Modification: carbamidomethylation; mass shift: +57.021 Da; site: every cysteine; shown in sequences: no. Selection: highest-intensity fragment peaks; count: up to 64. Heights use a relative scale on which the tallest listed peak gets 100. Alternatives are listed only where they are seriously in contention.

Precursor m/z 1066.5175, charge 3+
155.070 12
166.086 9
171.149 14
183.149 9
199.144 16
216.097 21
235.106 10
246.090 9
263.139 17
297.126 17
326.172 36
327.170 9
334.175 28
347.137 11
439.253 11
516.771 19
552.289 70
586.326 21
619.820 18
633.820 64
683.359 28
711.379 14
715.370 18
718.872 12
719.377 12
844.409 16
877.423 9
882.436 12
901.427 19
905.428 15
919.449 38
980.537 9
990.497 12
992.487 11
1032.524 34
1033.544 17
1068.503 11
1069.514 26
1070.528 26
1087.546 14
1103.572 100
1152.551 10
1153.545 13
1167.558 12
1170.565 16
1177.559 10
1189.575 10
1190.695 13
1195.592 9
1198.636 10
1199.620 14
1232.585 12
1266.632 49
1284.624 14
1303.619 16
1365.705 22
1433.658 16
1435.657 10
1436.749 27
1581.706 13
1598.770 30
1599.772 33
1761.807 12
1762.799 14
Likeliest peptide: VVGEKDQYIAYVAYPLDLFEEGSVTNMF
How sure: 0.90
Mass error: -0.2 ppm
Explained intensity: 60%
Precursor neutral mass: 3196.531 Da
Peptide ends: one end was not made by the enzyme
Fragment assignments:
155.070 12 unassigned
166.086 9 y1
171.149 14 a2
183.149 9 unassigned
199.144 16 b2
216.097 21 int(TN)
235.106 10 int(AY)
246.090 9 int(NM)
263.139 17 int(YV)
297.126 17 y2
326.172 36 int(PLD)
327.170 9 unassigned
334.175 28 int(AYV)
347.137 11 int(TNM)
439.253 11 int(PLDL)
516.771 19 b9++
552.289 70 b10++
586.326 21 int(PLDLF)
619.820 18 unassigned
633.820 64 b11++
683.359 28 b12++
711.379 14 unassigned
715.370 18 int(PLDLFE)
718.872 12 b13++
719.377 12 b13++ iso1
844.409 16 unassigned
877.423 9 unassigned
882.436 12 unassigned
901.427 19 unassigned
905.428 15 unassigned
919.449 38 b8
980.537 9 unassigned
990.497 12 unassigned
992.487 11 unassigned
1032.524 34 b9
1033.544 17 unassigned
1068.503 11 unassigned
1069.514 26 unassigned
1070.528 26 unassigned
1087.546 14 unassigned
1103.572 100 b10
1152.551 10 unassigned
1153.545 13 unassigned
1167.558 12 unassigned
1170.565 16 unassigned
1177.559 10 unassigned
1189.575 10 unassigned
1190.695 13 unassigned
1195.592 9 unassigned
1198.636 10 unassigned
1199.620 14 unassigned
1232.585 12 unassigned
1266.632 49 b11
1284.624 14 unassigned
1303.619 16 unassigned
1365.705 22 b12
1433.658 16 unassigned
1435.657 10 unassigned
1436.749 27 b13
1581.706 13 y14-NH3
1598.770 30 unassigned
1599.772 33 unassigned
1761.807 12 y15
1762.799 14 y15 iso1

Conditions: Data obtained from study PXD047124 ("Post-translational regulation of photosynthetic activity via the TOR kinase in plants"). Organism(s): Nicotiana benthamiana. Sample details: material: leaf; treatment: AZD-8055 (TOR inhibitor); dose: 10 µM. The digest was prepared with trypsin. How were the spectra acquired? On Q Exactive, using HCD.